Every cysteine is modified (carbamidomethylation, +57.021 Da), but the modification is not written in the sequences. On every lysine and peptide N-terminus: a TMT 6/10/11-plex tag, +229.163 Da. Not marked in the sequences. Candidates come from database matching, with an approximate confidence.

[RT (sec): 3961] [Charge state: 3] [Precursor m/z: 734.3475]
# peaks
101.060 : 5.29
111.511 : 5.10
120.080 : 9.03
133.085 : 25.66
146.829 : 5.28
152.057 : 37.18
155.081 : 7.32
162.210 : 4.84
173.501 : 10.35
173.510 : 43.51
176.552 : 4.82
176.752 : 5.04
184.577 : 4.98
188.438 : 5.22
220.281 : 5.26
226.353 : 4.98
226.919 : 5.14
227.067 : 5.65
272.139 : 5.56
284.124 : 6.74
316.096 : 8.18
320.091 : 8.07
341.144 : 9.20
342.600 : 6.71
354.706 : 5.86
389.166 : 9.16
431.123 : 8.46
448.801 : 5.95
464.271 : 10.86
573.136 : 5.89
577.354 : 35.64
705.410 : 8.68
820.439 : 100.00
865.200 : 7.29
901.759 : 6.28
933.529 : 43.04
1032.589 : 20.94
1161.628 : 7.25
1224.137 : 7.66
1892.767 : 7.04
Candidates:
1. AYLQDLVEGM[+15.9949]DFQGPGES [probable]
Molecular formula: C93[13C]4H146N21[15N]O34S; Calculated mass: 2200.0197 Da; Mass error: +0.4 ppm; Matched intensity: 52%; Protein match: Interferon regulatory factor 3 (IRF3, Q14653); Organism: Homo sapiens; Neutral mass: 2200.021 Da; Residues whose order the peaks leave open: A1-Y2, G9-G14, P15-S18
Peak annotations: 120.080 -> F immonium, 155.081 -> internal GP, 284.124 -> internal PGE, 320.091 -> internal GM[+15.9949]D, 341.144 -> internal GPGE, 389.166 -> y4, 464.271 -> b2, 577.354 -> b3, 705.410 -> b4, 820.439 -> b5, 933.529 -> b6, 1032.589 -> b7, 1161.628 -> b8

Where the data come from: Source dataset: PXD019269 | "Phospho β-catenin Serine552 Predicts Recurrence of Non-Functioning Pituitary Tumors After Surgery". Sample species: Homo sapiens. Experimental condition: material: pituitary tumour tissue; clinical group: non-functioning pituitary tumour; extract: TiO2 phosphopeptide enrichment; tmt channels: non-invasive/non-recurrent (126), invasive (127, 129), recurrent (130); fraction: bRPLC fraction 8. Proteins were cut into peptides with trypsin. Run on LTQ Orbitrap, fragmented with HCD.